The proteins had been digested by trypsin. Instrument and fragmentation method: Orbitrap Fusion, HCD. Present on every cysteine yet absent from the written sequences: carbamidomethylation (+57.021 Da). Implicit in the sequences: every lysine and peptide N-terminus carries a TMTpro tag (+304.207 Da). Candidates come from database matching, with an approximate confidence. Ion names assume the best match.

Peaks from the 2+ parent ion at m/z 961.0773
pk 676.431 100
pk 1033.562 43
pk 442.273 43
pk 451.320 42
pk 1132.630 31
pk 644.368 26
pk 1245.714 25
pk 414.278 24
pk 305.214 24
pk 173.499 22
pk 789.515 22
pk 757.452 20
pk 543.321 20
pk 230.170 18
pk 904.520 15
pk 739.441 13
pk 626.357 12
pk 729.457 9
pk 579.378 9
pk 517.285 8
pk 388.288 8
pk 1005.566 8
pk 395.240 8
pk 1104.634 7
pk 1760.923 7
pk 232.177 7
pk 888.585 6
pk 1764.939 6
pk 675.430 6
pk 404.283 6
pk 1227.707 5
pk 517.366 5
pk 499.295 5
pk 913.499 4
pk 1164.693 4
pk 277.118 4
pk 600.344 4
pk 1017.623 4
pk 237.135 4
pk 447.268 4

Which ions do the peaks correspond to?
y1 at 451.320 | y2 at 579.378 | y3 at 676.431 | y4 at 789.515 | y5 at 888.585 | y6 at 1017.623 | y7 at 1164.693 | b1 at 442.273 | b2 at 543.321 | b3 at 644.368 | b4 at 757.452 | b5 at 904.520 | b6 at 1033.562 | b6++ at 517.285 | b7 at 1132.630 | b8 at 1245.714 | b3-H2O at 626.357 | b4-H2O at 739.441 | b8-H2O at 1227.707 | a1 at 414.278 | a4 at 729.457 | a6 at 1005.566 | a7 at 1104.634 | internal FE at 277.118 | whole tag at 305.214

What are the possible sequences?
- HTTIFEVLPQK - 99%

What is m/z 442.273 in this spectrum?
What appears at m/z 442.273 is b1, namely the first residue (H), charge 1+.

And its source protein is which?
Serotransferrin (Tf, P12346), residues 226 to 236 (shared; other genes: 1).

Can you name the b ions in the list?
b1, b2, b3, b4, b5, b6, b7 and b8.

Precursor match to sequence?
By calculation the m/z is 961.0738, which means an error of +3.7 ppm.